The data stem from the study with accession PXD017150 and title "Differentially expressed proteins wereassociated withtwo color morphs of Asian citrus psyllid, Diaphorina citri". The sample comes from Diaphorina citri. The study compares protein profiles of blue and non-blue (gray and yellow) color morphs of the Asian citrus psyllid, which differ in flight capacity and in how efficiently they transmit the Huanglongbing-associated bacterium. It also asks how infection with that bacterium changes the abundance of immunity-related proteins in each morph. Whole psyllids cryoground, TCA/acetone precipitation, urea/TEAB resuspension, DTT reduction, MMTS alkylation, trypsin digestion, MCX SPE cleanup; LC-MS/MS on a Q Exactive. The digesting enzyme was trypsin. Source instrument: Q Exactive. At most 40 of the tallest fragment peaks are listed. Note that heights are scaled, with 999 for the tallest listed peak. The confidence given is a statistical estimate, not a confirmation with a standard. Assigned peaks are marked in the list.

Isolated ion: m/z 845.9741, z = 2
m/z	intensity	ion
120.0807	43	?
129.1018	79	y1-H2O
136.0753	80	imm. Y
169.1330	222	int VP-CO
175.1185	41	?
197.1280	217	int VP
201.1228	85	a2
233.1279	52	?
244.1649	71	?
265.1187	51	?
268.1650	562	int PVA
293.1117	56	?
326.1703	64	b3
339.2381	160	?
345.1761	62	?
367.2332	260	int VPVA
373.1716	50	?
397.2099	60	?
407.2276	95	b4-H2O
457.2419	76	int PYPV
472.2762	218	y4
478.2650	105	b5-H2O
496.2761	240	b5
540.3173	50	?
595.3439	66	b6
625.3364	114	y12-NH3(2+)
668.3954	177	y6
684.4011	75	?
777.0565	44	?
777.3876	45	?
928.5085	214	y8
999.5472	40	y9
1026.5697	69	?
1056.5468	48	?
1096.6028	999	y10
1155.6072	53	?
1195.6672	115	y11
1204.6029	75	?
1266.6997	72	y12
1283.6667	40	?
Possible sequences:
- EVPVAVPAPYPVPVEK - near certain, 99%
Chemical formula: C81H127N17O22 | Calculated mass: 1689.9342 Da | Mass error: -0.3 ppm | Explained intensity: 78% | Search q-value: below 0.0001 | Neutral mass: 1689.934 Da | Order not shown by the fragments: E1-P3, P9-Y10, P11-V12, P13-K16